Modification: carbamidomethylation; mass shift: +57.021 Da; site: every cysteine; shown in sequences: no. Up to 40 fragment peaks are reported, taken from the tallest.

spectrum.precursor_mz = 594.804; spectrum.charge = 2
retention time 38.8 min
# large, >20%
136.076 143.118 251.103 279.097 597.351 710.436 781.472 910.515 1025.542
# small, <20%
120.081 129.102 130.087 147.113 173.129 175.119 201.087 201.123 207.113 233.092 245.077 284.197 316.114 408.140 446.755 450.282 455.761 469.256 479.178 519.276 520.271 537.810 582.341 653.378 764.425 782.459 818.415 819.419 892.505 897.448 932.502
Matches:
#1 YDEALFFRK | 0.99
Calculated mass: 1187.5975 Da
Order not fixed by the main ion series: F7-R8
Identified fragments:
m/z 120.081: imm. F
m/z 129.102: y1-H2O
m/z 130.087: y1-NH3
m/z 136.076: imm. Y
m/z 147.113: y1
m/z 201.087: internal EA
m/z 245.077: internal DE
m/z 251.103: a2
m/z 279.097: b2
m/z 316.114: internal DEA
m/z 408.140: b3
m/z 446.755: y7-H2O++
m/z 450.282: y3
m/z 455.761: y7++
m/z 479.178: b4
m/z 597.351: y4
m/z 710.436: y5
m/z 781.472: y6
m/z 892.505: y7-H2O
m/z 910.515: y7
m/z 1025.542: y8

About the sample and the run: Sample details: organism: Metallosphaera javensis; material: whole cells; treatment: none (host monoculture). The proteins had been digested by trypsin. The spectra come from Orbitrap Exploris 480, and fragmentation was by HCD.